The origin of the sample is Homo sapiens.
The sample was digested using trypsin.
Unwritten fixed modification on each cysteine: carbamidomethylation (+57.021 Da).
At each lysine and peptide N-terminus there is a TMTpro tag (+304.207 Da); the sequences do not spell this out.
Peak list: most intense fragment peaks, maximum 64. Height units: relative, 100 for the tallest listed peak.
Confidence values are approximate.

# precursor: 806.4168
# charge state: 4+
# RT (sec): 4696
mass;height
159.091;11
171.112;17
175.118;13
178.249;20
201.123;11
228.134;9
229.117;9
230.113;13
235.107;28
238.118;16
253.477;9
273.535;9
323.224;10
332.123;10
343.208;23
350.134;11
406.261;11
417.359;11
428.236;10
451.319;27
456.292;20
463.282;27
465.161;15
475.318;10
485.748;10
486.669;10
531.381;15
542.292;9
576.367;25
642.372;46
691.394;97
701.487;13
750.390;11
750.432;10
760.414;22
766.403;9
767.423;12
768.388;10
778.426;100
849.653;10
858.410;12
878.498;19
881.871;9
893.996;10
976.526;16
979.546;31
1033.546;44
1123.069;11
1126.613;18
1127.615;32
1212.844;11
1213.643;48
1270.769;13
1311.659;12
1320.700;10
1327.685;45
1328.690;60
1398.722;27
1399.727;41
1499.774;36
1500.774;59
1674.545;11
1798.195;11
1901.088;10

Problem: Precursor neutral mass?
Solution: The neutral mass is 3221.638 Da, from (m/z − 1.00728) × 4.

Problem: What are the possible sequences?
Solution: TGLDSPTGIDFSDITANSFTVHWIAPR
Confidence: 99%

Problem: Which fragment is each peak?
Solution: 175.118 is y1, 343.208 is y3, 456.292 is y4, 642.372 is y5, 878.498 is y7, 979.546 is y8, 1126.613 is y9, 1213.643 is y10, 1327.685 is y11, 1398.722 is y12, 1499.774 is y13, 750.390 is y13^2, 406.261 is b1, 463.282 is b2, 576.367 is b3, 691.394 is b4, 778.426 is b5, 976.526 is b7, 1033.546 is b8, 760.414 is b5-H2O, 750.432 is a5, 171.112 is int GL, 201.123 is int TV, 229.117 is int LD, 235.107 is int FS, 332.123 is int DFS-H2O, 350.134 is int DFS, 465.161 is int DFSD, 159.091 is Imm-W, 1328.690 is y11 13C, 1399.727 is y12 13C, 1500.774 is y13 13C

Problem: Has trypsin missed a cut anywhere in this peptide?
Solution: It has none.

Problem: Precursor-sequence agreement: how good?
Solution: Expected m/z 806.4152; deviation +2.0 ppm.

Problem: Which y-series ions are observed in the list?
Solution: y1, y3, y4, y5, y7, y8, y9, y10, y11, y12 and y13.

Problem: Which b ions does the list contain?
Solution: b1, b2, b3, b4, b5, b7 and b8.